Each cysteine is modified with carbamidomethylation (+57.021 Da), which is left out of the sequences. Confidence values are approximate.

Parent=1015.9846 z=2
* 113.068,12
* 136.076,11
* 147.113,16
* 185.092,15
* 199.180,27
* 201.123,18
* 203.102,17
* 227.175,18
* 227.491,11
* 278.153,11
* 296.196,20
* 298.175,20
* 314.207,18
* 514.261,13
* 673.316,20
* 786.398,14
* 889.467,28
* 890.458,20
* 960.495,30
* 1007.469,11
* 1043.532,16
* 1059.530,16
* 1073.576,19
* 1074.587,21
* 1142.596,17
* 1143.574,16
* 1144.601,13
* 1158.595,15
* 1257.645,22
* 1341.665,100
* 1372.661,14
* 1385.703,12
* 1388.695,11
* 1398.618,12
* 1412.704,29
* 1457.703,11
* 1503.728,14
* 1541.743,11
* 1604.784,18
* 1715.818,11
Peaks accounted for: y1 +K at 147.113, y5 at 673.316, y6 +L at 786.398, y9 +TQQ at 1143.574, y11 +PT at 1341.665, y12 +A at 1412.704, y13 +E at 1541.743, y15 +SS at 1715.818, b2 +TT at 203.102, b2-H2O at 185.092, b3-H2O at 298.175, p-NH3++ at 1007.469, imm(Y) at 136.076
Sequence: TTLSSEAPTTQQLSEYFK - 90%
Modified residues: none
Mass error: -14.7 ppm
Share of listed intensity explained: 39%
Bonds covered: 9 of 17
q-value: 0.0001
Protein's organism: Bos taurus
Looks chimeric with: LISLTDENALAGNEELTVK [z=2] - b2 at 227.175, b3 at 314.207, y8 at 889.467, y9 at 960.495, y10 at 1073.576

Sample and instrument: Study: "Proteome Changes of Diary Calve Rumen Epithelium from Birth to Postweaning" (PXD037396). The material is from Bos taurus. The sample: strain: Holstein; material: rumen epithelium. enzyme=trypsin. Instrument: Q Exactive HF; fragmentation: HCD.